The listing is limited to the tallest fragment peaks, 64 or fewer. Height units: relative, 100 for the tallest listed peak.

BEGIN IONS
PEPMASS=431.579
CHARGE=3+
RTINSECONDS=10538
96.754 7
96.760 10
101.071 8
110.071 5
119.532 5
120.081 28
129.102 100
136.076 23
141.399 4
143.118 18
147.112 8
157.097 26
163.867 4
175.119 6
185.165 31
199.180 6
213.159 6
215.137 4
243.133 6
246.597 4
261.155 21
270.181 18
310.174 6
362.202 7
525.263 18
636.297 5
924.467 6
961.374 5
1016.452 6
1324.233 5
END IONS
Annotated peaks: y1 +K (147.112), y2 +N (261.155), y3 +T (362.202), y4 +Y (525.263), y8 (924.467), b2 +GV (157.097), b3 +I (270.181), y5-NH3 (636.297), a2 (129.102), int VI-CO (185.165), int VI (213.159), int LT (215.137), immonium Q (101.071), immonium Y (136.076)
Assignment: GVIVGLTQYTNK (99%)
Mods: none; Formula: C58H97N15O18; Calculated monoisotopic mass: 1291.7136 Da; Intensity explained: 69%; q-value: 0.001; Neutral mass: 1291.715 Da

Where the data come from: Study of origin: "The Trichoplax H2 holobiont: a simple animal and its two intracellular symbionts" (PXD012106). Origin (species): Trichoplax sp. H2. Recorded for this sample: material: whole animals. Digestion protease: trypsin. Tandem mass spectra were obtained on Q Exactive by means of HCD fragmentation.